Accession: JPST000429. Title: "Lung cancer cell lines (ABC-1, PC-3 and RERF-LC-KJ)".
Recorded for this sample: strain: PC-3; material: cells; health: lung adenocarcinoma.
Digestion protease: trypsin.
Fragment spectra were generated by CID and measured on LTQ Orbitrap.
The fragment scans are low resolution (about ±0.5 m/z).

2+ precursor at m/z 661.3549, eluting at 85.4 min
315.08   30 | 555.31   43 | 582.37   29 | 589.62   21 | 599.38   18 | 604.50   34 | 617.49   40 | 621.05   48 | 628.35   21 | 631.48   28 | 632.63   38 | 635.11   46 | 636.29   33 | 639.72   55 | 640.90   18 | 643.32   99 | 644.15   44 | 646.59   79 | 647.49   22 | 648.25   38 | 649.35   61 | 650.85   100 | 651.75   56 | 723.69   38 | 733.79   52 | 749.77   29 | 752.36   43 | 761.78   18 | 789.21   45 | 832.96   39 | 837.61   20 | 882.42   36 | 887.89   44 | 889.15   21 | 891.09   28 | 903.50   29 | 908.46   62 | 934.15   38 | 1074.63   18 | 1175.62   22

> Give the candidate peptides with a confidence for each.
(carb)-TLGVDFIDVATK (good, 90%)

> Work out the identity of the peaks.
646.59 is y6 | 908.46 is y8 | 789.21 is b7 | 315.08 is b3 | 1175.62 is b11 | 647.49 is y6 13C | 628.35 is y6-H2O | 589.62 is y11^2 | 1074.63 is b10

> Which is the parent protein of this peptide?
Carbamoyl-phosphate synthase [ammonia], mitochondrial (CPS1, P31327), residues 1270 to 1281.

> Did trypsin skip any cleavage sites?
None present.

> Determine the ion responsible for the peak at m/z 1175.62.
The annotation at m/z 1175.62 is b11, which stands for the first 11 residues (TLGVDFIDVAT), charge 1+.